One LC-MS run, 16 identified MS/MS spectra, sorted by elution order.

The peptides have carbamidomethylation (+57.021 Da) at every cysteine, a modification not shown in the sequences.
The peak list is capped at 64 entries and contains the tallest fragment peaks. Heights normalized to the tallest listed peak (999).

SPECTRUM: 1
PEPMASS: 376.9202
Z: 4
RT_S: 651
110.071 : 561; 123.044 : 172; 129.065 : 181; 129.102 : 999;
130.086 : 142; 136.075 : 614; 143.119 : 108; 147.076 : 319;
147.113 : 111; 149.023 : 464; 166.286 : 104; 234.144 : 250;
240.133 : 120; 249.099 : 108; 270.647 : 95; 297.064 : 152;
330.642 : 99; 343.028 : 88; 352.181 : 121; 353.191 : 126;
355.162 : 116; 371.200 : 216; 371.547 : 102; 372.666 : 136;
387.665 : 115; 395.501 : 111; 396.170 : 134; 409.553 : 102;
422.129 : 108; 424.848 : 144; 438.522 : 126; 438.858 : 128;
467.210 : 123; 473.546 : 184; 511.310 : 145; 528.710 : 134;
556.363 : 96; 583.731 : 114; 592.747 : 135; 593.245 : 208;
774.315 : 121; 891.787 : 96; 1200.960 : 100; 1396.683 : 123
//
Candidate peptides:
1) SSKQHYNCEHSK (prob. 90%)
Interpreted peaks:
110.071 → imm. H
129.102 → y1-H2O
130.086 → y1-NH3
136.075 → imm. Y
147.076 → a2
147.113 → y1
234.144 → y2
330.642 → y5^2
353.191 → y3-H2O
355.162 → y11^4
371.200 → y3
372.666 → prec-NH3^4
387.665 → y6^2
528.710 → y8-H2O^2
592.747 → y9-H2O^2
593.245 → y9-NH3^2
774.315 → y6

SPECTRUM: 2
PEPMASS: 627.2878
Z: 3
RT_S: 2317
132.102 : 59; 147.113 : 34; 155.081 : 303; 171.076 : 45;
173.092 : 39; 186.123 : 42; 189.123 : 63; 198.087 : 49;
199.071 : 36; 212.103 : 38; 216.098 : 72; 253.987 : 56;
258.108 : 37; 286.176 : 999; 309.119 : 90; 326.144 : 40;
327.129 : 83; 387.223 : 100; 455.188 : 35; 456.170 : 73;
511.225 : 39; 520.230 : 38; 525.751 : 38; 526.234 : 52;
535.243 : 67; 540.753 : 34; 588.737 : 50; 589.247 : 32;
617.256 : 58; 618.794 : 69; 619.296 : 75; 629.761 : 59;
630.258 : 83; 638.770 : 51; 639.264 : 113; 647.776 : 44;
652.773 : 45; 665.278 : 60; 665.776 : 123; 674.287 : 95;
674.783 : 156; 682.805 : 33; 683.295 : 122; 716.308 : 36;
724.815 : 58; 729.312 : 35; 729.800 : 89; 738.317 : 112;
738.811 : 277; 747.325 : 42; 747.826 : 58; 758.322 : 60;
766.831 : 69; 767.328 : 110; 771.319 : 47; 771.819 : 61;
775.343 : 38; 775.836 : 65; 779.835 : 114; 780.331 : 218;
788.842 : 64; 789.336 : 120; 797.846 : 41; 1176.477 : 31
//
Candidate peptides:
1) QSQEASNHSSHTAQTPGI (prob. 90%)
Interpreted peaks:
132.102 → y1
155.081 → int PG
173.092 → int TA
189.123 → y2
198.087 → b2-H2O
199.071 → b2-NH3
216.098 → b2
258.108 → int QE
286.176 → y3
326.144 → b3-H2O
327.129 → b3-NH3
387.223 → y4
455.188 → b4-H2O
456.170 → b4-NH3
526.234 → b5-H2O
588.737 → b11-NH3^2
638.770 → b12-H2O^2
639.264 → b12-NH3^2
647.776 → b12^2
674.287 → b13-H2O^2
674.783 → b13-NH3^2
683.295 → b13^2
738.317 → b14-H2O^2
738.811 → b14-NH3^2
747.325 → b14^2
747.826 → b14^2+i
788.842 → b15-H2O^2
789.336 → b15-NH3^2
797.846 → b15^2
1176.477 → b11-NH3

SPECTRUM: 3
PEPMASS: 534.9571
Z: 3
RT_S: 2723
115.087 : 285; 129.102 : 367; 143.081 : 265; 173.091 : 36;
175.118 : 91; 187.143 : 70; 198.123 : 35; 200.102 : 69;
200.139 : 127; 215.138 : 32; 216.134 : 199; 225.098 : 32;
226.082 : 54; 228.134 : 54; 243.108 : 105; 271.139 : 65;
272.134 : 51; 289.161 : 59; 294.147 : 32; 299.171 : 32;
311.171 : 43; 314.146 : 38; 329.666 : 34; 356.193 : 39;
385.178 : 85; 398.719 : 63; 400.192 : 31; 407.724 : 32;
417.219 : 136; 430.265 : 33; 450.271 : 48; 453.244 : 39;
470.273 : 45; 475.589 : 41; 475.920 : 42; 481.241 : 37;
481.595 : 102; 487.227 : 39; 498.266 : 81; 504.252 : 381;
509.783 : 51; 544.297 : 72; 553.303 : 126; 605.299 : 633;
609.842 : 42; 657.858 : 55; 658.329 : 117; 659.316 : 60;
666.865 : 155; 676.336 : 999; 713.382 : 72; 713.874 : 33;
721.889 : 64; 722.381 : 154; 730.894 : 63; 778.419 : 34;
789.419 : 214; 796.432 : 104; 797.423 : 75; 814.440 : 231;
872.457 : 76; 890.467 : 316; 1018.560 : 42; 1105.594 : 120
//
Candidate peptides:
1) AAQNISKTIATSQNR (prob. 99%)
Interpreted peaks:
115.087 → a2
143.081 → b2
173.091 → int AT
175.118 → y1
187.143 → int TI-CO
198.123 → int SK-H2O
200.102 → int AQ
200.139 → int NI-CO
215.138 → int TI
216.134 → int SK
228.134 → int NI
243.108 → int QN
271.139 → b3
272.134 → y2-NH3
289.161 → y2
294.147 → y5-H2O^2
314.146 → int AQN
329.666 → y6-H2O^2
356.193 → int QNI
385.178 → b4
398.719 → b8-H2O^2
400.192 → y3-NH3
407.724 → b8^2
417.219 → y3
430.265 → int ISKT
470.273 → a5
481.241 → b5-NH3
487.227 → y4-NH3
498.266 → b5
504.252 → y4
509.783 → y9^2
544.297 → y10-H2O^2
553.303 → y10^2
605.299 → y5
609.842 → y11^2
657.858 → b13^2
658.329 → y6-H2O
659.316 → y6-NH3
666.865 → y12^2
676.336 → y6
721.889 → y13-H2O^2
722.381 → y13-NH3^2
730.894 → y13^2
789.419 → y7
796.432 → b8-H2O
814.440 → b8
872.457 → y8-H2O
890.467 → y8
1018.560 → y9
1105.594 → y10

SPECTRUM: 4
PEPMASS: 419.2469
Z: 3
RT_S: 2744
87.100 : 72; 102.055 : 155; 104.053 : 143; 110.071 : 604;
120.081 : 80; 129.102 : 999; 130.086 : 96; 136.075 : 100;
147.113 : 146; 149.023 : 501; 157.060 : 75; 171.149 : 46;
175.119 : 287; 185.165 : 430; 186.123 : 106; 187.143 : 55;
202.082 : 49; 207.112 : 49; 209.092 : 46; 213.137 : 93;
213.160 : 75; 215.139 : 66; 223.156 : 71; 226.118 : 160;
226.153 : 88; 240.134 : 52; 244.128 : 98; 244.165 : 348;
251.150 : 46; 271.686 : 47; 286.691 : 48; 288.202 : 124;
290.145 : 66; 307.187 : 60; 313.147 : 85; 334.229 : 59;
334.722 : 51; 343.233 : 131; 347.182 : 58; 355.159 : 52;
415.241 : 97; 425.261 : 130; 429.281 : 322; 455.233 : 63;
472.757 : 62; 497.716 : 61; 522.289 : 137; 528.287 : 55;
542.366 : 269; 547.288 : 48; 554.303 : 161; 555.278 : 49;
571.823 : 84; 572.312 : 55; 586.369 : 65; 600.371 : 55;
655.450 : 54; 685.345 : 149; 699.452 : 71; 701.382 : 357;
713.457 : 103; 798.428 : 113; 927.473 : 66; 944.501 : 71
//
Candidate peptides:
1) LVVDKPEQTVK (prob. 99%)
Interpreted peaks:
102.055 → imm. E
129.102 → y1-H2O
130.086 → y1-NH3
147.113 → y1
185.165 → a2
213.160 → b2
415.241 → y7^2
472.757 → y8^2
522.289 → y9^2
571.823 → y10^2
701.382 → y6
927.473 → y8-NH3
944.501 → y8

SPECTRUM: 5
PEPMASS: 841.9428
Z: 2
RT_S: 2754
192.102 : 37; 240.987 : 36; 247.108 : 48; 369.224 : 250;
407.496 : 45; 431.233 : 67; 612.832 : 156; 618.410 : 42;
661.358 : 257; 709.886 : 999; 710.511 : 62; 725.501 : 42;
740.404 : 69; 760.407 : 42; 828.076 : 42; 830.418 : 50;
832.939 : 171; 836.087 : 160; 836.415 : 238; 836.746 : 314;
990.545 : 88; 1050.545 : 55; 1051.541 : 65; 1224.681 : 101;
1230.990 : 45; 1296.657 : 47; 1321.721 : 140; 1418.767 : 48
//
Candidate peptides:
1) YTPPPHHIGKGEPRP (prob. 99%)
Interpreted peaks:
247.108 → b2-H2O
369.224 → y3
612.832 → y11^2
661.358 → y12^2
709.886 → y13^2
740.404 → y7
760.407 → y14^2
832.939 → prec-H2O^2
990.545 → y9
1296.657 → b12-H2O
1321.721 → y12
1418.767 → y13

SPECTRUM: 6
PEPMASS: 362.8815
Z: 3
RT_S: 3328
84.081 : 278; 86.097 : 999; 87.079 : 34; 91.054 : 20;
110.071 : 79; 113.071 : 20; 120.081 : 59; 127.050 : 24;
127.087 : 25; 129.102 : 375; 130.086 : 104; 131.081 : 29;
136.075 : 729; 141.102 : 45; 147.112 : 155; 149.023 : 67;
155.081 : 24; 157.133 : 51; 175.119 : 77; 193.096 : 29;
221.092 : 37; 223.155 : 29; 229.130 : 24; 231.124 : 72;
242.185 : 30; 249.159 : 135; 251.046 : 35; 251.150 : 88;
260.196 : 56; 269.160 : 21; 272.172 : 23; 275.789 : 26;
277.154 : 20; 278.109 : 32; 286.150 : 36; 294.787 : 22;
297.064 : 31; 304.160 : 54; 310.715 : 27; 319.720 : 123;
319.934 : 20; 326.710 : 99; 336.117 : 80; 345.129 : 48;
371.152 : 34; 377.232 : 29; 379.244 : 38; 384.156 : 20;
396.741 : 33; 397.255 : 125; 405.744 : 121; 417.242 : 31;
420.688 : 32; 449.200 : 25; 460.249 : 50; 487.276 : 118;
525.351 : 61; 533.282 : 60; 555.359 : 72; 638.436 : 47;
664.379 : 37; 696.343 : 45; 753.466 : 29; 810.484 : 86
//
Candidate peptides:
1) LYGDLKHLK (prob. 99%)
Interpreted peaks:
84.081 → imm. K-NH3
86.097 → imm. L/I
110.071 → imm. H
129.102 → y1-H2O
130.086 → y1-NH3
136.075 → imm. Y
147.112 → y1
193.096 → int YG-CO
221.092 → int YG
223.155 → int HL-CO
242.185 → y2-H2O
249.159 → a2
251.150 → int HL
260.196 → y2
277.154 → b2
319.720 → y5^2
336.117 → int YGD
377.232 → y6^2
379.244 → y3-H2O
396.741 → y7-H2O^2
397.255 → y3
405.744 → y7^2
449.200 → b4
487.276 → y8^2
525.351 → y4
638.436 → y5
753.466 → y6
810.484 → y7

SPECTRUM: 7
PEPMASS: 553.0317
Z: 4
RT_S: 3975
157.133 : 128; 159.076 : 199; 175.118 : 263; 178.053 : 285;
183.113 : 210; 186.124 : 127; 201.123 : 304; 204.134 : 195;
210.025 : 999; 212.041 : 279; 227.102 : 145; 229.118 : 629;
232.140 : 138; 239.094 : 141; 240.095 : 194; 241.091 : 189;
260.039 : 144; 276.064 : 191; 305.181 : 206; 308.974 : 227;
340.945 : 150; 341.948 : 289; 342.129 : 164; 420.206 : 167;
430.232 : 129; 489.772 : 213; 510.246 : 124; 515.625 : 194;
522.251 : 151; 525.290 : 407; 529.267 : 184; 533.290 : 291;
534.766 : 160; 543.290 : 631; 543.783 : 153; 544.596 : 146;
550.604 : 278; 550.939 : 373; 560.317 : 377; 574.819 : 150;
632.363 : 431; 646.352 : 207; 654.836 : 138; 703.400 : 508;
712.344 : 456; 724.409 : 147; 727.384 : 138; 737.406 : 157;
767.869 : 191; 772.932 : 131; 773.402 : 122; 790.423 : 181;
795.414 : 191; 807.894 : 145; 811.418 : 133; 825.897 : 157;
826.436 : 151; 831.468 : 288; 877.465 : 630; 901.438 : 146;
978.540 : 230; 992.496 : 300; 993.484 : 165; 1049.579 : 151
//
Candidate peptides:
1) KVFANPEDCVAFGKGENAKK (prob. 90%)
Interpreted peaks:
342.129 → int PED
489.772 → y9^2
525.290 → y10^2
543.290 → b5-NH3
550.604 → y15^3
550.939 → y15^3+i
560.317 → b5
574.819 → y11^2
646.352 → y6
654.836 → y12^2
712.344 → y13^2
767.869 → y14-H2O^2
831.468 → y8
901.438 → b8
978.540 → y9
1049.579 → y10
Apparently also in the isolation window: LDSSAVLDTGK (2+), giving y2 204.134, b2 229.118, y3 305.181, y4 420.206, y5 533.290, y6 632.363, y7 703.400, y9 877.465

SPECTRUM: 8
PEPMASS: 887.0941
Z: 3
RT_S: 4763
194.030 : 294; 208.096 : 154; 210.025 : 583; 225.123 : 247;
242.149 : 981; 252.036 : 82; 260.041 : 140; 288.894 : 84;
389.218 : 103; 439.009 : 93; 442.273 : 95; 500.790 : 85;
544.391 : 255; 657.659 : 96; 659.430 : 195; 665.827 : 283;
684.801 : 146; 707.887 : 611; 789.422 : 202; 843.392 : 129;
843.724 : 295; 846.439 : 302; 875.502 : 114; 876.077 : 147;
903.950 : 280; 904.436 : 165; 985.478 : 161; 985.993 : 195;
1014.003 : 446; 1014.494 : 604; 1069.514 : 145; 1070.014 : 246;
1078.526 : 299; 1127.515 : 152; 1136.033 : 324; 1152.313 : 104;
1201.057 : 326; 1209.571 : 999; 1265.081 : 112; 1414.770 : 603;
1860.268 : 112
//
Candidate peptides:
1) IQFDEGYDNYPGQEKTDDLKKR (prob. 99%)
Interpreted peaks:
225.123 → b2-NH3
242.149 → b2
389.218 → b3
544.391 → y4
659.430 → y5
707.887 → y12^2
789.422 → y13^2
846.439 → y14^2
875.502 → y7
903.950 → y15^2
985.478 → y16^2
1014.003 → y17^2
1069.514 → y18-H2O^2
1070.014 → y18-NH3^2
1078.526 → y18^2
1127.515 → y19-NH3^2
1136.033 → y19^2
1201.057 → y20-NH3^2
1209.571 → y20^2
1265.081 → y21-NH3^2
1414.770 → y12

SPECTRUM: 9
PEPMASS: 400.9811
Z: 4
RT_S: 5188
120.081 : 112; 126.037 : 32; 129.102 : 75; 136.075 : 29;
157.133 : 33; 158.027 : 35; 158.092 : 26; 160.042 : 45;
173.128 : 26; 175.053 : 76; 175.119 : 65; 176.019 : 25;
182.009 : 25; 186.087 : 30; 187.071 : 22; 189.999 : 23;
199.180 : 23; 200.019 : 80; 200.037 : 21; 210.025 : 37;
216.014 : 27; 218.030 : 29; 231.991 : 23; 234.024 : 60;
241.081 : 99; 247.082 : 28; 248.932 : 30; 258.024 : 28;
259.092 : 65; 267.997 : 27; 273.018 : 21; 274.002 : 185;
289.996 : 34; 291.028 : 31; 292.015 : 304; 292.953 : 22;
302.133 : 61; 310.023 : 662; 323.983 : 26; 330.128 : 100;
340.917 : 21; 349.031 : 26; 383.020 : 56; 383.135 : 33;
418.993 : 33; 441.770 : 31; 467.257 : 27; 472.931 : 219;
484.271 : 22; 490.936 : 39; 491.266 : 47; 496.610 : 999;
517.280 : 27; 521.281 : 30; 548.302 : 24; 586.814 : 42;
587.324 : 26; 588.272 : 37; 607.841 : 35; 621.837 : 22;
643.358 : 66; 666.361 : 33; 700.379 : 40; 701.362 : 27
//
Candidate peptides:
1) LANLRQRVEQFAR (prob. 90%)
Interpreted peaks:
120.081 → imm. F
157.133 → a2
158.092 → y1-NH3
175.119 → y1
472.931 → y11^3
496.610 → y12^3
517.280 → y8^2
521.281 → y4
586.814 → y9-NH3^2
643.358 → y10-NH3^2
700.379 → y11-NH3^2

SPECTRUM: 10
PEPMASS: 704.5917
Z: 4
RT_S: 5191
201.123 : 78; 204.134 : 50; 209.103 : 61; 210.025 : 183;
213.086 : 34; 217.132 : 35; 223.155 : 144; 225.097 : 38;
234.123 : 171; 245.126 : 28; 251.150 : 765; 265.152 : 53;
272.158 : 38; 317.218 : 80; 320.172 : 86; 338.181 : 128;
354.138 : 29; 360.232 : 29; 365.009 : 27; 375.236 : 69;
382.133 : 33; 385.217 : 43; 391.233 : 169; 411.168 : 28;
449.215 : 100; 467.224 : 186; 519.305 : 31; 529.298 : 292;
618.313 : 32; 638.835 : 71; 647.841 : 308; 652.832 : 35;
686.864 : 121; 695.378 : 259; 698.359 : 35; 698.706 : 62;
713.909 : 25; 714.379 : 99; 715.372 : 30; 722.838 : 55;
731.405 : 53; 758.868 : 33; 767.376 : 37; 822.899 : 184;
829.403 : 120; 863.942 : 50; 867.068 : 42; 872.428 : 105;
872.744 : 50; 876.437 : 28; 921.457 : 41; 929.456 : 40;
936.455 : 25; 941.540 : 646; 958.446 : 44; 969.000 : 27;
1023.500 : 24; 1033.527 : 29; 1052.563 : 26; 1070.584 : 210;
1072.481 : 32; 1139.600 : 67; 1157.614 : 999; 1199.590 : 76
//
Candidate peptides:
1) SIAACHNVGLLAHDGQVNEDGQPDLGK (prob. 90%)
Interpreted peaks:
201.123 → b2
204.134 → y2
265.152 → y5^2
272.158 → b3
317.218 → y3
320.172 → y6-H2O^2
529.298 → y5
714.379 → y7
758.868 → b15^2
822.899 → b16^2
829.403 → y8
872.428 → b17^2
929.456 → b18^2
958.446 → y9
1023.500 → b10
1072.481 → y10
Apparently also in the isolation window: LHSEPILQDLSR (2+), giving b2 251.150, b3 338.181, y3 375.236, b4 467.224, y6 731.405, y8 941.540, b9 1033.527, y9 1070.584, y10 1157.614

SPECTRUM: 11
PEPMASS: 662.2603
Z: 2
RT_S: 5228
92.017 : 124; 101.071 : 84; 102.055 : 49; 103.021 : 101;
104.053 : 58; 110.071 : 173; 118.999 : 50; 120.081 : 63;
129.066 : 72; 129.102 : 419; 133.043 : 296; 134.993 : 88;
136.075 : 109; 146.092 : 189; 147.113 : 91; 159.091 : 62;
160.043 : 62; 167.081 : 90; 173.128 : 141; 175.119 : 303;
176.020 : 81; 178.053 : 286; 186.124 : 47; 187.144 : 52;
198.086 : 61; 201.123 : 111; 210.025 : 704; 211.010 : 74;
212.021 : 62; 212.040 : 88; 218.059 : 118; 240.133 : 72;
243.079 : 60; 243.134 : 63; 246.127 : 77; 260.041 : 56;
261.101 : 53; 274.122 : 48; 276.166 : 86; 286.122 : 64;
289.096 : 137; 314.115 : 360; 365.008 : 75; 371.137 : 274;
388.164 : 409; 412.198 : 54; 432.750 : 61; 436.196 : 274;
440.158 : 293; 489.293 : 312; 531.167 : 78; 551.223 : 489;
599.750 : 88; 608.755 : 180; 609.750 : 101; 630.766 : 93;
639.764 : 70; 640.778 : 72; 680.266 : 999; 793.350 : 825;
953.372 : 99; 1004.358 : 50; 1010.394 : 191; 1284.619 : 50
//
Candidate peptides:
1) [Gln->pyro-Glu]-QMAGCLEDCTR (prob. 99%)
Interpreted peaks:
101.071 → imm. Q
102.055 → imm. E
104.053 → imm. M
133.043 → imm. C(cam)
175.119 → y1
243.079 → b2
276.166 → y2
286.122 → a3
289.096 → int AGC
314.115 → b3
371.137 → b4
436.196 → y3
531.167 → b5
551.223 → y4
680.266 → y5
793.350 → y6
953.372 → y7
1010.394 → y8

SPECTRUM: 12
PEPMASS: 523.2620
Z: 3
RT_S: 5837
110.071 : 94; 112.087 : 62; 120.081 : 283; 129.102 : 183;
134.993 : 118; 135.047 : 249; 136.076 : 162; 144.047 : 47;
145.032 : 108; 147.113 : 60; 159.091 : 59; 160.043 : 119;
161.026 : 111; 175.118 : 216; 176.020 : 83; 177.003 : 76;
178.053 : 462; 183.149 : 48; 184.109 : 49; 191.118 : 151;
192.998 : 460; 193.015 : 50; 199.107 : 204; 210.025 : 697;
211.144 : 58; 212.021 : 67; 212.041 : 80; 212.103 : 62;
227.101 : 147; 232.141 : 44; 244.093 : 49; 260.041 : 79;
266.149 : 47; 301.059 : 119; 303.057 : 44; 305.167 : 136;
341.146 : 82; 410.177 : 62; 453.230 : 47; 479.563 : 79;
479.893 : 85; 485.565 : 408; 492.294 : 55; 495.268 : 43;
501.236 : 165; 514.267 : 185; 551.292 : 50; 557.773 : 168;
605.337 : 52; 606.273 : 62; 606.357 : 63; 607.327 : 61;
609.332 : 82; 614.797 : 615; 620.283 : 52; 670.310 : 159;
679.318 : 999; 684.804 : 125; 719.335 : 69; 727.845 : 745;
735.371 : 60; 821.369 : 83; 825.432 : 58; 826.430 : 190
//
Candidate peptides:
1) LPENLYNDRMFR (prob. 99%)
Interpreted peaks:
112.087 → imm. R-NH3
120.081 → imm. F
136.076 → imm. Y
175.118 → y1
183.149 → a2
199.107 → int PE-CO
211.144 → b2
227.101 → int PE
244.093 → int EN
305.167 → y4^2
341.146 → int PEN
453.230 → y3
485.565 → y11^3
501.236 → y7^2
557.773 → y8^2
609.332 → y4
614.797 → y9^2
670.310 → y10-H2O^2
679.318 → y10^2
719.335 → y11-NH3^2
727.845 → y11^2
821.369 → y6-NH3

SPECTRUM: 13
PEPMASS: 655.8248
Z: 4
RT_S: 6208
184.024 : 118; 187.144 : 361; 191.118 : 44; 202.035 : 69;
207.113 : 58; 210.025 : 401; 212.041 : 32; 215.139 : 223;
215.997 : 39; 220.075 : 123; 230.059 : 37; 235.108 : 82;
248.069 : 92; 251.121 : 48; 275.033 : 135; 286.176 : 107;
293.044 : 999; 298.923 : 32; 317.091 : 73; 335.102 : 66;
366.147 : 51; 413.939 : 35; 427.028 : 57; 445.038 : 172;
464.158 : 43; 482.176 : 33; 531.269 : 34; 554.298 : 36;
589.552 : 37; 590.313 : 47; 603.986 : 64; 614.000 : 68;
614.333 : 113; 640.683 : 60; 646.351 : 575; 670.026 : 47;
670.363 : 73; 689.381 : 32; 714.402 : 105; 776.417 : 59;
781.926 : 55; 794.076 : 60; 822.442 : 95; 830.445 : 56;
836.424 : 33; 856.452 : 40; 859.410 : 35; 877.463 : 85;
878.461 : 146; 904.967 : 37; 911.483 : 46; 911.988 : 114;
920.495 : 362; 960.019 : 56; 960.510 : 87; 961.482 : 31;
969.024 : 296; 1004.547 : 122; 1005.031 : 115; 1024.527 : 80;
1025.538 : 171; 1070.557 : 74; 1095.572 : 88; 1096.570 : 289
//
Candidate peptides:
1) CSSFMAPPVTDLGELRRRPGDMK (prob. 90%)
Interpreted peaks:
220.075 → a2
230.059 → b2-H2O
248.069 → b2
317.091 → b3-H2O
335.102 → b3
366.147 → int SFM
464.158 → b4-H2O
482.176 → b4
614.000 → y16^3
614.333 → y16^3+i
646.351 → y17^3
670.026 → y18^3
670.363 → y18^3+i
714.402 → y12^2
822.442 → y14^2
911.483 → y16-H2O^2
911.988 → y16-NH3^2
920.495 → y16^2
960.019 → y17-H2O^2
960.510 → y17-NH3^2
969.024 → y17^2
1004.547 → y18^2

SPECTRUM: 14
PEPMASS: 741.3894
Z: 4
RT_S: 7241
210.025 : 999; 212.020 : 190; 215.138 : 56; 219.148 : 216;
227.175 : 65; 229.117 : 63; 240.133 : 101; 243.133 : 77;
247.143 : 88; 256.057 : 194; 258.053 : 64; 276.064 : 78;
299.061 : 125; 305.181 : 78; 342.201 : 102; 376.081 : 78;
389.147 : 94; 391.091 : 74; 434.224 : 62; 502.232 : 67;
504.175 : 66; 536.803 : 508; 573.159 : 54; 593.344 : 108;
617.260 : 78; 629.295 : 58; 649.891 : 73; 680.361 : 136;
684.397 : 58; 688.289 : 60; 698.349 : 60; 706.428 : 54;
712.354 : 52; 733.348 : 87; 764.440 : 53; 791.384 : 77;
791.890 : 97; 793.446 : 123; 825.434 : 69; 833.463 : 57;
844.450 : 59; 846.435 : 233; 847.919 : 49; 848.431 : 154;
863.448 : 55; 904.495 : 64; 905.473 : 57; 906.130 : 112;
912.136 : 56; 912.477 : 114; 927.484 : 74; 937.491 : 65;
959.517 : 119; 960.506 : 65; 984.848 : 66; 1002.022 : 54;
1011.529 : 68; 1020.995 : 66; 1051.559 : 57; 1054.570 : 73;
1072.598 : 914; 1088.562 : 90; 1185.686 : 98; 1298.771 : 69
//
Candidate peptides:
1) AKVYEGSILEADCDILIPAASEKQLTK (prob. 90%)
Interpreted peaks:
240.133 → int PAA
342.201 → int DIL
389.147 → int CDI
391.091 → int DCD
502.232 → int CDIL
504.175 → int DCDI
536.803 → y10^2
593.344 → y11^2
649.891 → y12^2
706.428 → y13^2
825.434 → b23^3
833.463 → y7
904.495 → y8
1054.570 → y10-H2O
1072.598 → y10
1185.686 → y11
1298.771 → y12

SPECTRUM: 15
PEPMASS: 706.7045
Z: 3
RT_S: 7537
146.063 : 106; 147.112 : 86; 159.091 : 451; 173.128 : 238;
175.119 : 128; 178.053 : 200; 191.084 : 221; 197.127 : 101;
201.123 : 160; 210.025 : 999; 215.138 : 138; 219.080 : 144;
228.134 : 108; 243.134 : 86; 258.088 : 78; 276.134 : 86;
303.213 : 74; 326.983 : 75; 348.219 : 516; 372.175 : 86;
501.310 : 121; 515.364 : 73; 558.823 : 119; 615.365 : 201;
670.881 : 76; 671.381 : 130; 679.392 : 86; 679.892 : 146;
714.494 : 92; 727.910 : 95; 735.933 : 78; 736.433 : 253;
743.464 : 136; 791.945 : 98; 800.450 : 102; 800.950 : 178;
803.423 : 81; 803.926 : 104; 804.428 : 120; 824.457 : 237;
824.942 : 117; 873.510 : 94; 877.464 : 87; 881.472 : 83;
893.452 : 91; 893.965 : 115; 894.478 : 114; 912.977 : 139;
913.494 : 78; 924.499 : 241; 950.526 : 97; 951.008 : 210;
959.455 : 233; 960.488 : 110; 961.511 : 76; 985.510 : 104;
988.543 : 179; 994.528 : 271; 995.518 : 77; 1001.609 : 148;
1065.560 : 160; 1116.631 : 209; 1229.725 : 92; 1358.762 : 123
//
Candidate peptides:
1) MSGGWELELNGTEAKLVRK (prob. 99%)
Interpreted peaks:
147.112 → y1
159.091 → imm. W
191.084 → a2
219.080 → b2
258.088 → b3-H2O
303.213 → y2
372.175 → int ELE
501.310 → y9^2
515.364 → y4
670.881 → y12-NH3^2
679.392 → y12^2
714.494 → y6
735.933 → y13^2
791.945 → y14-NH3^2
800.450 → y14^2
800.950 → y14^2+i
913.494 → y16-NH3^2
950.526 → y17^2
985.510 → y18-NH3^2
1001.609 → y9

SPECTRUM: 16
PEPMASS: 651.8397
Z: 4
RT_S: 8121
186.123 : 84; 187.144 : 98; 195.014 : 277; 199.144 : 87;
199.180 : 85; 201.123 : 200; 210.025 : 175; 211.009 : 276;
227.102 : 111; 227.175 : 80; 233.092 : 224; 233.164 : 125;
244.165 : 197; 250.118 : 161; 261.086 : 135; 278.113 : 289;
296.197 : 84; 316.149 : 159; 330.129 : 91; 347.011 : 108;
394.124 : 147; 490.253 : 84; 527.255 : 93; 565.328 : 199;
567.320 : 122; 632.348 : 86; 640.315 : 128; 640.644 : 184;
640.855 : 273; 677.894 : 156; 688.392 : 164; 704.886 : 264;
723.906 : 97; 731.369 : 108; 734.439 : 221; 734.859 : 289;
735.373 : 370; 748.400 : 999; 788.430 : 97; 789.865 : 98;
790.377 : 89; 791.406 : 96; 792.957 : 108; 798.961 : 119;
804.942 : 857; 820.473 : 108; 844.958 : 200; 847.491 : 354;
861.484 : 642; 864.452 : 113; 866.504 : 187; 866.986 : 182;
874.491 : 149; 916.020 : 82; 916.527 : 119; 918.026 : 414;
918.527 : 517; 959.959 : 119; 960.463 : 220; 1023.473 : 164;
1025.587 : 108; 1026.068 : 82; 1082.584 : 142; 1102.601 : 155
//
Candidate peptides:
1) YNYDDVLLLSQFIRPHGGMLPR (prob. 90%)
Interpreted peaks:
250.118 → a2
261.086 → b2-NH3
278.113 → b2
330.129 → int DDV
394.124 → int YDD
567.320 → y10^2
632.348 → y11-NH3^2
640.855 → y11^2
704.886 → y12^2
748.400 → y13^2
804.942 → y14^2
861.484 → y15^2
864.452 → y8
918.026 → y16^2
918.527 → y16^2+i
1082.584 → y19^2

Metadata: Species listed for the study: Homo sapiens and Mus musculus. The digest was prepared with trypsin. The measurements were made on Q Exactive.